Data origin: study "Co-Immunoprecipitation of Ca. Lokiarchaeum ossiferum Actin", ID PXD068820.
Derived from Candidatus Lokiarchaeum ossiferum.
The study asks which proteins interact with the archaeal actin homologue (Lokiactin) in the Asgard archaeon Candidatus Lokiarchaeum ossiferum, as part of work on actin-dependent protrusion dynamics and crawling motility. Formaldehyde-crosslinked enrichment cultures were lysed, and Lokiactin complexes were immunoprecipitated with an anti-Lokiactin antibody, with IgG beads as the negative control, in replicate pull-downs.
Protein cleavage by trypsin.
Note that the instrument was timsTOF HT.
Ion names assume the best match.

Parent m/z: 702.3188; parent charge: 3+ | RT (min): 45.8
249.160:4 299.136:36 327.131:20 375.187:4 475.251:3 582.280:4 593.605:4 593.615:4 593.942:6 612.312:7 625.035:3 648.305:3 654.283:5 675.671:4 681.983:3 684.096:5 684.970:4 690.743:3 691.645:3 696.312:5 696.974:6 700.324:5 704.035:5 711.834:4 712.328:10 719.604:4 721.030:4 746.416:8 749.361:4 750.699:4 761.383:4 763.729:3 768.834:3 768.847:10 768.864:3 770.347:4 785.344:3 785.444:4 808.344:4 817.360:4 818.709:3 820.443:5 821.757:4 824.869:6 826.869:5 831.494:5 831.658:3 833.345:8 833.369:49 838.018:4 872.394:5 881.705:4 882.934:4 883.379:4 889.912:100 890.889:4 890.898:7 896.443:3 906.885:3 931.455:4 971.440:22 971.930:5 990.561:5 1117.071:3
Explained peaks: y4 at 475.251; y5 at 612.312; y6 at 749.361; y6++ at 375.187; y7 at 896.443; y11++ at 711.834; y12++ at 768.847; y13++ at 833.369; y14++ at 889.912; y14+++ at 593.605; y15++ at 971.440; b2 at 327.131; a2 at 299.136; p-H2O+++ at 696.312; y14+++ isotope at 593.942
Top candidate: YYIENFDTYFHHNVDK
Probability: 99%
PTMs: none
Elemental formula: C99H129N23O29
Calculated mass: 2103.9327 Da
Mass error: +0.9 ppm
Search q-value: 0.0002
Protein match: S-adenosylmethionine synthase (NEF87_002542, A0ABY6HTQ9)
Protein positions: 47-62
Observed mass: 2103.935 Da
Residues the ladder does not order: F6-Y9, N13-K16